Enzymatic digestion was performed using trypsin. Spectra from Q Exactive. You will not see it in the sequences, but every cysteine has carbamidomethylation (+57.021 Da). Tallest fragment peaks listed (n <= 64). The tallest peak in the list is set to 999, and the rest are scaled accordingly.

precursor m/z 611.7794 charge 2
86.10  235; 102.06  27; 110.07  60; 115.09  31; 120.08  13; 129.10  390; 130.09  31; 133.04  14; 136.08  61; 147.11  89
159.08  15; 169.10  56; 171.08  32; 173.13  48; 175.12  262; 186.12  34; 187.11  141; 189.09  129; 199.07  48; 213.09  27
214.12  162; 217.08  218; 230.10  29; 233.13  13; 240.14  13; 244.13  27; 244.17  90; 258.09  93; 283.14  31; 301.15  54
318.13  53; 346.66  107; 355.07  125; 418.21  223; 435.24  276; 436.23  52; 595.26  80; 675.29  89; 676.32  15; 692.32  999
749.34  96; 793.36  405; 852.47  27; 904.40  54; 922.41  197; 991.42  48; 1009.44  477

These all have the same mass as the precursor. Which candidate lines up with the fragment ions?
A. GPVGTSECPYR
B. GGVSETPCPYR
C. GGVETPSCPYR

B, GGVSETPCPYR. Matching b and y ions: 3 for A, 10 for B and 5 for C.

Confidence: 0.99
Peak labels: 102.06 imm(E) | 133.04 imm(C(cam)) | 136.08 imm(Y) | 169.10 int. VS-H2O | 175.12 y1 | 186.12 a3 | 187.11 int. VS | 189.09 int. SE-CO | 199.07 int. SE-H2O | 214.12 b3 | 217.08 int. SE | 230.10 int. PC-CO | 244.13 int. GVS | 258.09 int. PC | 283.14 b4-H2O | 301.15 b4 | 318.13 int. SET | 346.66 y5++ | 418.21 y3-NH3 | 435.24 y3 | 595.26 y4 | 675.29 y5-NH3 | 692.32 y5 | 793.36 y6 | 904.40 y7-H2O | 922.41 y7 | 991.42 y8-H2O | 1009.44 y8